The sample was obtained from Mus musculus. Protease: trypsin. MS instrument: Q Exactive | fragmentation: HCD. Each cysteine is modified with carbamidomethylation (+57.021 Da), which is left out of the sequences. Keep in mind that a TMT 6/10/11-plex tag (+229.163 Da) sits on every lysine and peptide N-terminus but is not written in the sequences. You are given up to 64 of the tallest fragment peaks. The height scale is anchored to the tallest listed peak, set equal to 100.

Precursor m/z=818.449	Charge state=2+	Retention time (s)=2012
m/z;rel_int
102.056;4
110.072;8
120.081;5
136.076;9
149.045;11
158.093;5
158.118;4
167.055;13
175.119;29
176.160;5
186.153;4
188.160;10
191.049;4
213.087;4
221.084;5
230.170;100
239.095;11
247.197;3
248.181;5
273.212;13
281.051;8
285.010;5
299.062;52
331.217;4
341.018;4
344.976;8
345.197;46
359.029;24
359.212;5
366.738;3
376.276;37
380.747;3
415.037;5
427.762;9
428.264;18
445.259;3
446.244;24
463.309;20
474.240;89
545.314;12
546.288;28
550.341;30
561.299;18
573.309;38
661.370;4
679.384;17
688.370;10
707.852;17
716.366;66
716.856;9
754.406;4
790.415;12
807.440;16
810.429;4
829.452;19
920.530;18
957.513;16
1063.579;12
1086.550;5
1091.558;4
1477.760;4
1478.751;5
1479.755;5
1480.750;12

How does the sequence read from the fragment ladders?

At charge 2+, a precursor m/z of 818.449 gives a neutral mass of 1634.883 Da.

y ions read from the C-terminal end; the starting point is water plus a proton (19.018):
y1 376.276: +357.258 = K(+229.16)
y2 463.309: +87.033 = S
y3 550.341: +87.032 = S
y4 679.384: +129.043 = E
y5 807.440: +128.056 = Q
y6 920.530: +113.090 = L/I
y7 1063.579: +143.049 = E(+14.02)
Delta mass, final y ion to intact peptide (MH+): 572.31 = a gap, left open

b series, N-terminal end first, starting from the mass of a proton (1.007):
b1 345.197: +344.190 = D with the terminal +229.16
b2 474.240: +129.043 = E
b3 573.309: +99.069 = V
b4 716.366: +143.057 = E(+14.02)
b5 829.452: +113.086 = L/I
b6 957.513: +128.061 = Q
b7 1086.550: +129.037 = E
Taking water and the last b ion from MH+ leaves 531.33 = a gap, left open

So the match is DEVE(me)IQESSK, and its mass works out to 1634.877 Da. The mass differences alone cannot distinguish L from I.

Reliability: 0.90
Peak labels: 102.056 is immonium E, 230.170 is whole tag, 345.197 is b1, 376.276 is y1, 446.244 is a2, 463.309 is y2, 474.240 is b2, 545.314 is a3, 550.341 is y3, 573.309 is b3, 661.370 is y4-H2O, 679.384 is y4, 688.370 is a4, 716.366 is b4, 790.415 is y5-NH3, 807.440 is y5, 829.452 is b5, 920.530 is y6, 957.513 is b6, 1063.579 is y7, 1086.550 is b7